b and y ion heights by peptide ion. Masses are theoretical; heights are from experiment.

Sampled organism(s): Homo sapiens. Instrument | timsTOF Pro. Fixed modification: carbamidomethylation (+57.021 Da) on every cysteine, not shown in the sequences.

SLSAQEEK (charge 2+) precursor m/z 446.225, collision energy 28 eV
276.155	487	y2
405.198	381	y3
533.257	483	y4
604.294	854	y5
616.294	265	b6
691.326	999	y6

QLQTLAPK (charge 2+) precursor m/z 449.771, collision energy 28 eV
242.150	259	b2
244.166	305	y2
315.203	282	y3
529.334	222	y5
584.340	458	b5
657.393	375	y6
770.477	999	y7

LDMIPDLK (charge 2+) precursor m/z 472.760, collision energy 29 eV
260.197	257	y2
360.159	357	b3
375.224	431	y3
472.277	999	y4
473.243	365	b4
570.296	559	b5
585.361	315	y5
716.401	369	y6
831.428	220	y7

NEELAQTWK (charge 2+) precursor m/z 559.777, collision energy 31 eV
333.192	999	y2
434.240	250	y3
557.257	547	b5
562.298	893	y4
633.336	461	y5
685.315	759	b6
746.420	864	y6
875.462	922	y7
1004.505	778	y8